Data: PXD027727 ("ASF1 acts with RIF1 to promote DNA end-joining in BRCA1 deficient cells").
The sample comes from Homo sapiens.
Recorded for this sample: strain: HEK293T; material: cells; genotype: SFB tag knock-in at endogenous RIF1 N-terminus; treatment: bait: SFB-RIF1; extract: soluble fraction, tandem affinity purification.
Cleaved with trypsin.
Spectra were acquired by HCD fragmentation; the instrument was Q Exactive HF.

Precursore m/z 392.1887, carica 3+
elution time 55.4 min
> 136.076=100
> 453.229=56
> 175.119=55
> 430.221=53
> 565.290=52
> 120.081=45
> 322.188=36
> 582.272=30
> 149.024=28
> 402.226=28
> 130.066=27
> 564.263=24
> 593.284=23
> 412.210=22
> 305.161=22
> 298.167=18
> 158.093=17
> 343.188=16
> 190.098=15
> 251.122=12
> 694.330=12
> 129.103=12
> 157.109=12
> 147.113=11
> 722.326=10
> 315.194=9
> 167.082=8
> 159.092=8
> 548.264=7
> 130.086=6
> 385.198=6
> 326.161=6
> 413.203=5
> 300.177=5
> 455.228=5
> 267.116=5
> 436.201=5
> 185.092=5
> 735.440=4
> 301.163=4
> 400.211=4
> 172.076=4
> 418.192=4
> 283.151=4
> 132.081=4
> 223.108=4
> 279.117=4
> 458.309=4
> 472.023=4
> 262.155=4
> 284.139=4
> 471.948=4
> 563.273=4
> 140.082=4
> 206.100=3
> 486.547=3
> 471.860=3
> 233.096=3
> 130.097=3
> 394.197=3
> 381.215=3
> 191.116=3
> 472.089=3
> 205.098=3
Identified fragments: y1 +R (175.119), y2 +F (322.188), y3 +M (453.229), y4 +E (582.272), b2 +RW (343.188), b3 +S (430.221), b4 +Y (593.284), b5 +E (722.326), y1-18 (157.109), y1-17 (158.093), y2-17 (305.161), y3-17 (436.201), y4-18 (564.263), b2-17 (326.161), b3-18 (412.210), a2 (315.194), a3 (402.226), a4 (565.290), a5 (694.330), internal MF-28 (251.122), internal MF (279.117), imm F (120.081), imm Y (136.076), imm W (159.092)
Putative peptide: RWSYEMFR, probability 99%
Formula: C54H75N15O13S
Monoisotopic mass: 1173.5389 Da
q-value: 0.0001
From protein: Acetyl-CoA carboxylase 1 (ACACA, Q13085)
Residues: 139-146